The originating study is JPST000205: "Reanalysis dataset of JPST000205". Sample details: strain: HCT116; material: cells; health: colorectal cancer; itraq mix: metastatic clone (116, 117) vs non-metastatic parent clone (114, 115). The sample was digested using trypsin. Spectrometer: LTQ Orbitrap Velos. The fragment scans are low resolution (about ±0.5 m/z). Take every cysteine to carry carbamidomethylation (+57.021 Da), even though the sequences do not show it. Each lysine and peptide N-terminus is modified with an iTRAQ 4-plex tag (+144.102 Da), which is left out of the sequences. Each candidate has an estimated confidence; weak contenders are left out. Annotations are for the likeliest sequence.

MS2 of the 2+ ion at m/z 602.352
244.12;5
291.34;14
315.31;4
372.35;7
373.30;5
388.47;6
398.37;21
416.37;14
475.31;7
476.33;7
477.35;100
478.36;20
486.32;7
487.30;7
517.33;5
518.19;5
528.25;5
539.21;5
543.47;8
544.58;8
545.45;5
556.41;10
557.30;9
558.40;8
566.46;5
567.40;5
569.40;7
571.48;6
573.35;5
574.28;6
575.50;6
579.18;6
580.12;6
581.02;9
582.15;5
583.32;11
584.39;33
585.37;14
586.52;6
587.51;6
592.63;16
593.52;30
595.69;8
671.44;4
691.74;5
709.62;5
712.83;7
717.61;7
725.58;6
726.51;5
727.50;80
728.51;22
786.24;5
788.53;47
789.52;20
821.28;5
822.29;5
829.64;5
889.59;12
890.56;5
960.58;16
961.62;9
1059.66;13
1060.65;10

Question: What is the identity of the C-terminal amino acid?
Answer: K, lysine.

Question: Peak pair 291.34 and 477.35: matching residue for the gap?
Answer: The gap amounts to 186.01; the matching residue is tryptophan (W) at residue mass 186.08.

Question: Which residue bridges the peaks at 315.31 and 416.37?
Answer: Peak-to-peak difference 101.06; matches threonine (T), residue mass 101.05.

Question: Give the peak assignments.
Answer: y1 (291.34); y2 (477.35); y5 (788.53); y6 (889.59); y7 (960.58); b1 (244.12); b2 (315.31); b3 (416.37); b6 (727.50); b3-H2O (398.37); a3 (388.47); p-H2O^2 (593.52); y2 isotope (478.36); b6 isotope (728.51); y5 isotope (789.52); y6 isotope (890.56); y7 isotope (961.62)

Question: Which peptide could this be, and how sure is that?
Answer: VATPVDWK (confident)

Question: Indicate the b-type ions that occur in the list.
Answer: b1, b2, b3 and b6.

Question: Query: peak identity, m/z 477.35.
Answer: The m/z 477.35 peak is y2, meaning the last 2 residues (WK), charge 1+.

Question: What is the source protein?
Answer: Peroxiredoxin-6 (PRDX6, P30041), residues 175 to 182.